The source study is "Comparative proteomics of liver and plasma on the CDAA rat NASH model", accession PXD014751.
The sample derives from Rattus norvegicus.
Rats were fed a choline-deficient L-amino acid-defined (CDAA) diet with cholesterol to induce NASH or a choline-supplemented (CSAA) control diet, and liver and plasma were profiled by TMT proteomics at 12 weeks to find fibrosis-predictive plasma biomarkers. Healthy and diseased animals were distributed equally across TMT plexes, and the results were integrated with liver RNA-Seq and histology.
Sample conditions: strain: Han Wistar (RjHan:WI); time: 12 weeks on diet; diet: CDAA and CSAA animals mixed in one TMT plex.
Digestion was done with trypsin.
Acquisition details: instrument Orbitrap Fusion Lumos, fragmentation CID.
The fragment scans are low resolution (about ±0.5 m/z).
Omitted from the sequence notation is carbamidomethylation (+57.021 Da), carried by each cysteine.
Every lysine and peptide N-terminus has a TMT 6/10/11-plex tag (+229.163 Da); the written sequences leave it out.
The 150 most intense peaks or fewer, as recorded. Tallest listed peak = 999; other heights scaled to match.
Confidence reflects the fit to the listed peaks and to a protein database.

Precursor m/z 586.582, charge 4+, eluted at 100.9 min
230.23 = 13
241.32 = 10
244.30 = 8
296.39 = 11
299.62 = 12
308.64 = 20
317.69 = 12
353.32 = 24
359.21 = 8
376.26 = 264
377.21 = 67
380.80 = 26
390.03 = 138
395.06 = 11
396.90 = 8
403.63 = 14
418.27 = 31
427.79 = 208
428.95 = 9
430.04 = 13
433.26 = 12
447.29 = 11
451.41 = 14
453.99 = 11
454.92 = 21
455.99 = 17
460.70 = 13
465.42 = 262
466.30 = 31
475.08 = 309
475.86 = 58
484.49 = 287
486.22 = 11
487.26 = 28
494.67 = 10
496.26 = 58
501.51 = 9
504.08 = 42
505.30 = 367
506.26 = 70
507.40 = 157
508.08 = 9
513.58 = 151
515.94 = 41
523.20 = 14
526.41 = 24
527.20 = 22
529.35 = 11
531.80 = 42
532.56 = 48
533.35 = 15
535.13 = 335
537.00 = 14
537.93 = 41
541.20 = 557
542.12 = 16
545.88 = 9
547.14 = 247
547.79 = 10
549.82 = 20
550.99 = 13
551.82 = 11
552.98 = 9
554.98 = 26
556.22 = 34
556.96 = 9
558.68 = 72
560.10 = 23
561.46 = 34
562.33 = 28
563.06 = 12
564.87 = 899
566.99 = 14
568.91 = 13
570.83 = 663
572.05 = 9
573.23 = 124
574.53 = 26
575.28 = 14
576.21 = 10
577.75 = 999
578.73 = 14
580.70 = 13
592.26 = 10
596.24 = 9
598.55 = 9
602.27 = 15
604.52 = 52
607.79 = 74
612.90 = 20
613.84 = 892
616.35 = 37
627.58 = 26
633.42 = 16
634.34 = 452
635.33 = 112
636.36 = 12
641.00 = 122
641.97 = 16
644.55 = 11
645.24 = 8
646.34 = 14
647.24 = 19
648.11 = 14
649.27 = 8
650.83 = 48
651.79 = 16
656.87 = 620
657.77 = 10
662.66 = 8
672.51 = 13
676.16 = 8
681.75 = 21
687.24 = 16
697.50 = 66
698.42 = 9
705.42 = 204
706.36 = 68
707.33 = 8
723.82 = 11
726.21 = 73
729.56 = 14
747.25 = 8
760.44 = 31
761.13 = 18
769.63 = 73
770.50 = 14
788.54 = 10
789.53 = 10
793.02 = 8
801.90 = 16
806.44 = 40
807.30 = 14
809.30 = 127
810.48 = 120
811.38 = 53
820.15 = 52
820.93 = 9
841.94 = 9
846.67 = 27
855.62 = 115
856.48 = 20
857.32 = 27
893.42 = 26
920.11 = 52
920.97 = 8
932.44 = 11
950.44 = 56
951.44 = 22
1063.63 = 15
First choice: EANKEHLLGSTAEEK
Confidence in the match: very high, 99%
Formula: C93[13C]12H174N23[15N]3O33 | Calculated monoisotopic mass: 2342.3050 Da | Intensity explained: 43% | Cleavages seen: 8 of 14 | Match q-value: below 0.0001 | Measured neutral mass: 2342.299 Da
Matched peaks: 376.26 y1; 505.30 y2; 634.34 y3; 705.42 y4; 806.44 y5; 893.42 y6; 950.44 y7; 641.00 b7²⁺; 427.79 b7³⁺; 697.50 b8²⁺; 465.42 b8³⁺; 484.49 b9³⁺; 769.63 b10²⁺; 513.58 b10³⁺; 820.15 b11²⁺; 547.14 b11³⁺; 855.62 b12²⁺; 570.83 b12³⁺; 920.11 b13²⁺; 613.84 b13³⁺; 487.26 y2-H2O; 616.35 y3-H2O; 377.21 y1+i; 506.26 y2+i; 635.33 y3+i; 706.36 y4+i; 807.30 y5+i; 951.44 y7+i